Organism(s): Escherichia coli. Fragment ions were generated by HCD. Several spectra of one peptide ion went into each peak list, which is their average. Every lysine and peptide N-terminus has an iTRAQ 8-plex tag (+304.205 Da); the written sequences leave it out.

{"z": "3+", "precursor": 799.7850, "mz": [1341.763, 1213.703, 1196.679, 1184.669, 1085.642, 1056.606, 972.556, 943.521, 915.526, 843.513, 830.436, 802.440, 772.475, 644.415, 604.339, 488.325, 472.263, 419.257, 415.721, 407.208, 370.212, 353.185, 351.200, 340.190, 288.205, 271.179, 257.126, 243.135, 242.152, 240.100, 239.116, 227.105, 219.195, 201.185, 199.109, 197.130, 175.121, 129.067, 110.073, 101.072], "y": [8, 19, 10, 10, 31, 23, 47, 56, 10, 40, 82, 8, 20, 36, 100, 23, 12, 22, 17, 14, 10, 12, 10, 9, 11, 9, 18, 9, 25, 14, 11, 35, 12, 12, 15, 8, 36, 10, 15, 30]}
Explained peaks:
y(1) +R 175.121
y(2) +L 288.205
y(4) +SI 488.325
y(6) +GV 644.415
y(7) +Q 772.475
y(8) +A 843.513
y(9) +E 972.556
y(10) +L 1085.642
y(11) +Q 1213.703
y(12) +Q 1341.763
b(1) +N 419.257
b(3) +AN 604.339
b(5) +PE 830.436
b(6) +I 943.521
b(7) +L 1056.606
b(8) +Q 1184.669
y(2)-NH3 271.179
y(11)-NH3 1196.679
a(5) 802.440
a(6) 915.526
int. PE-CO 199.109
int. PE 227.105
int. LQ 242.152
int. EI 243.135
int. QQ 257.126
int. PEI 340.190
int. LQQ 370.212
imm Q 101.072
Proposed peptides:
1. NANPEILQQLEAQGVSILR: 0.99
Mods: only the fixed ones
Calculated monoisotopic mass: 2396.3330 Da
Matched intensity: 84%
Bonds covered: 14 of 18
Organism: Escherichia coli
Order not fixed by the main ion series: A2-N3, P4-E5, G14-V15, S16-I17